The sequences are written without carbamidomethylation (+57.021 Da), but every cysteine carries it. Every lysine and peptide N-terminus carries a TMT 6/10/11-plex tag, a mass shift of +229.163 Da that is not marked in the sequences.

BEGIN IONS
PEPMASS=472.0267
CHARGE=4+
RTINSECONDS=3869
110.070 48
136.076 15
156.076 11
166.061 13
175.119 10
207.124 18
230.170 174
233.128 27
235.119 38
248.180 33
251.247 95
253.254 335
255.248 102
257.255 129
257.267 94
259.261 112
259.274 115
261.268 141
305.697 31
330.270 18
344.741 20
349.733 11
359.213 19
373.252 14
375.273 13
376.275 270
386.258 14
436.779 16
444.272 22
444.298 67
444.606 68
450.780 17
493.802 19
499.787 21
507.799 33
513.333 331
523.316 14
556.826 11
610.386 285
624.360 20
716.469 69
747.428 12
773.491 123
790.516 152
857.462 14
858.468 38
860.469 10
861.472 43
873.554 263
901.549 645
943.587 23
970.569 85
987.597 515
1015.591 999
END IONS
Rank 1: EKGQNPYPHK
Match confidence: 0.99
Modified residues: only the fixed ones
Formula: C77[13C]12H140N19[15N]3O22
Theoretical neutral mass: 1884.0826 Da
Error: -2.6 ppm
Explained intensity: 67%
Bond coverage: 9 of 9
Fragment annotation: {"110.070": "imm H", "136.076": "imm Y", "207.124": "int. PH-28", "230.170": "cleaved tag", "235.119": "int. PH", "305.697": "y3^2", "349.733": "b2-18^2", "359.213": "b1", "376.275": "y1", "499.787": "b5-17^2", "513.333": "y2", "556.826": "b6^2", "610.386": "y3", "716.469": "b2", "773.491": "b3", "873.554": "a4", "901.549": "b4", "987.597": "a5", "1015.591": "b5"}

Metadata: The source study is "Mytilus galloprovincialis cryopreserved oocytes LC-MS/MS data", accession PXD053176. The sample derives from Mytilus galloprovincialis. Sample conditions: material: oocytes; multiplexed conditions: seawater control, DMSO 1.5 M, ethylene glycol 1.5 M, each cryoprotectant with flash freezing or monitored slow freezing; fraction: 5. The proteins underwent trypsin digestion. Source instrument: LTQ Orbitrap Elite.